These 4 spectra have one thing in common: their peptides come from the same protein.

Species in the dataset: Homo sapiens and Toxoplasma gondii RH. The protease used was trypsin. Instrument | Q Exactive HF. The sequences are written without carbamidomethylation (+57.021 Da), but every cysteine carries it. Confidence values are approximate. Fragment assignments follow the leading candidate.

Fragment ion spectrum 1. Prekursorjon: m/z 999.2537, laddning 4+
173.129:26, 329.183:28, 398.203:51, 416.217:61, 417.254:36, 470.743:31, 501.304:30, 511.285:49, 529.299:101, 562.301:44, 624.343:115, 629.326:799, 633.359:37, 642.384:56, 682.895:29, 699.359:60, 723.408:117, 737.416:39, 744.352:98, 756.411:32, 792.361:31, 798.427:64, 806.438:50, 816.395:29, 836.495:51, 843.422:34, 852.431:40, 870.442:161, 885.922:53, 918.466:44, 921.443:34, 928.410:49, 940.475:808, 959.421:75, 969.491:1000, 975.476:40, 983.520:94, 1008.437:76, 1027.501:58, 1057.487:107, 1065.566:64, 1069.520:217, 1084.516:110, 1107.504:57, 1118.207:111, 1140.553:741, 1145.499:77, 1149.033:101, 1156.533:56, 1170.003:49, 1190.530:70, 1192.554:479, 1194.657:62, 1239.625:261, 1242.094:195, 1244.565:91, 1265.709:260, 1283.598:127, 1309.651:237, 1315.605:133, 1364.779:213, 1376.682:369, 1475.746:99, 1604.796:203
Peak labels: {"y5": 629.326, "y6": 744.352, "y7": 843.422, "y8": 940.475, "y8(2+)": 470.743, "y9": 1069.520, "y10": 1140.553, "y11": 1239.625, "y12": 1376.682, "y13": 1475.746, "y14": 1604.796, "y15(2+)": 852.431, "y17(2+)": 969.491, "y19(2+)": 1084.516, "y20(2+)": 1149.033, "y21(2+)": 1192.554, "y22(2+)": 1242.094, "y23(2+)": 1315.605, "y30(3+)": 1118.207, "b4": 416.217, "b5": 529.299, "b6": 642.384, "b12": 1265.709, "b12(2+)": 633.359, "b13": 1364.779, "b13(2+)": 682.895, "b14(2+)": 756.411, "b24(2+)": 1309.651, "b4-18": 398.203, "b5-18": 511.285, "a2": 173.129, "a5": 501.304, "int(LSQ)": 329.183, "int(PHVEV)": 562.301, "int(PHVEVH)": 699.359}
Candidates, best first:
1. SLSQILPKPTEAVM(ox)VSEDDPHVEVHVAEPVDPDELR: near certain

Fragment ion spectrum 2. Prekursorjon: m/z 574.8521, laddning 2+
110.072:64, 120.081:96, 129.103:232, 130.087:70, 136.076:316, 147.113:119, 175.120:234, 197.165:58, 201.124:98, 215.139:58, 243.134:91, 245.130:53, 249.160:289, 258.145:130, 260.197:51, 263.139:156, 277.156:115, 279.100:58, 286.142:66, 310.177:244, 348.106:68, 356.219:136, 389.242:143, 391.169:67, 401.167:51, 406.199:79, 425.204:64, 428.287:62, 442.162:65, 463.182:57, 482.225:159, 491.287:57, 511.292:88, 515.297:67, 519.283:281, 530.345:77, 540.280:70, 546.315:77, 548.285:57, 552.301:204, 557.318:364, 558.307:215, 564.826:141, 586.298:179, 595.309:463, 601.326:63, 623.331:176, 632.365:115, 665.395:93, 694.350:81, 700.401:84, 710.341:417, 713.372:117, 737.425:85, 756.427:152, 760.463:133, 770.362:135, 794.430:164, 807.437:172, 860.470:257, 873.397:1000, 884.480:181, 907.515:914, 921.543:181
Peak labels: {"y1": 147.113, "y3": 389.242, "y4": 552.301, "y5": 665.395, "y6": 794.430, "y7": 907.515, "b6": 760.463, "y1-18": 129.103, "y1-17": 130.087, "y2-18": 258.145, "int(ILE)": 356.219, "int(EIY)": 406.199, "int(LEIY)": 519.283, "imm Y": 136.076}
Candidates, best first:
1. KILEIYIEK: near certain
Further peaks fit a co-eluting peptide: LYYDIGDYK, charge 2, m/z 575.28; its peaks: b2 277.156, y2 310.177, y3 425.204, y4 482.225, y5 595.309, y6 710.341, y7 873.397

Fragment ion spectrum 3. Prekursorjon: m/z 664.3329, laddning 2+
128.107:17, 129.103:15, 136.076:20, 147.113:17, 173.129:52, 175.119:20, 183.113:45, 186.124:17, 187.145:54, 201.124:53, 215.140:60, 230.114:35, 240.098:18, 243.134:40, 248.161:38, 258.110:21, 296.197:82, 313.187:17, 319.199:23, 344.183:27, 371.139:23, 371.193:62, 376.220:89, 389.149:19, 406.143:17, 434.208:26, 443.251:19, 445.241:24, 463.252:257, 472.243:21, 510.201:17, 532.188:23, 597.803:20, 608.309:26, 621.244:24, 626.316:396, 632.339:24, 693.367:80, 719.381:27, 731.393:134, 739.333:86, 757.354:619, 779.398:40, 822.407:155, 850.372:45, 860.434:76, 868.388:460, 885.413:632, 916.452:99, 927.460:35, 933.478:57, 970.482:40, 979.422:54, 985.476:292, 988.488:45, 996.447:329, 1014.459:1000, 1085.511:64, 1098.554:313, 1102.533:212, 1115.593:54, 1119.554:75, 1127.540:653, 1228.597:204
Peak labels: {"y1": 147.113, "y2": 248.161, "y3": 319.199, "y4": 376.220, "y5": 463.252, "y6": 626.316, "y7": 757.354, "y8": 885.413, "y9": 1014.459, "y10": 1127.540, "y11": 1228.597, "b2": 201.124, "b4": 443.251, "y1-18": 129.103, "y5-18": 445.241, "y6-18": 608.309, "y8-17": 868.388, "y8-18(2+)": 434.208, "y9-18": 996.447, "b2-18": 183.113, "b3-18": 296.197, "a2": 173.129, "int(TL-28)": 187.145, "int(TL)": 215.140, "int(GAT)": 230.114, "int(EQ-18)": 240.098, "int(LE)": 243.134, "int(EQ)": 258.110, "int(TLE)": 344.183, "int(EQM-18)": 371.139, "int(LEQ)": 371.193, "int(EQM)": 389.149, "int(TLEQ)": 472.243, "int(QMYS)": 510.201, "imm Y": 136.076}
Candidates, best first:
1. VTLEQMYSGATK: near certain

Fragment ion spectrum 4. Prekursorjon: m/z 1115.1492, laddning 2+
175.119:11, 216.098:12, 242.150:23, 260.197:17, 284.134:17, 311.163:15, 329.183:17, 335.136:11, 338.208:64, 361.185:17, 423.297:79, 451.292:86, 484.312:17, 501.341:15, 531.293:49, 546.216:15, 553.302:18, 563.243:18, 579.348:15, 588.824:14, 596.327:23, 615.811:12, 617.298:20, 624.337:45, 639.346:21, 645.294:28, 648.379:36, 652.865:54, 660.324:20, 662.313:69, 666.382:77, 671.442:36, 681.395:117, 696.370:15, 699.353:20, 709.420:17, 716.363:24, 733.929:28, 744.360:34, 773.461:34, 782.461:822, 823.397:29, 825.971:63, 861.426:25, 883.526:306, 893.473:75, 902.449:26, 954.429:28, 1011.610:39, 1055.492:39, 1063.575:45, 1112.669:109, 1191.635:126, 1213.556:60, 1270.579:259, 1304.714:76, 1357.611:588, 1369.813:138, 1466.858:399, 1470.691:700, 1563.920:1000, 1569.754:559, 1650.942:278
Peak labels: {"y2": 260.197, "y4": 501.341, "y6": 671.442, "y8": 883.526, "y9": 1011.610, "y10": 1112.669, "y13": 1369.813, "y14": 1466.858, "y14(2+)": 733.929, "y15": 1563.920, "y15(2+)": 782.461, "y16": 1650.942, "y16(2+)": 825.971, "b3": 338.208, "b4": 451.292, "b5": 579.348, "b6": 666.382, "y4-17": 484.312, "y15-18(2+)": 773.461, "b6-18": 648.379, "a4": 423.297, "int(QS)": 216.098, "int(IQ)": 242.150, "int(IQS)": 329.183, "int(PPGTVT)": 553.302, "int(PDAVQI)": 624.337}
Candidates, best first:
1. (pyro)-QLLIQSPPGTVTKPDAVQIIK: near certain

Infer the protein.
DnaJ domain-containing protein (BN1205_095340, A0A125YKU7, Toxoplasma gondii).

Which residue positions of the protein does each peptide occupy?
VTLEQMYSGATK (135-146), KILEIYIEK (227-235), QLLIQSPPGTVTKPDAVQIIK (305-325), SLSQILPKPTEAVMVSEDDPHVEVHVAEPVDPDELR (360-395).

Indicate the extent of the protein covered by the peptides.
A total of 78 of 426 residues (18%).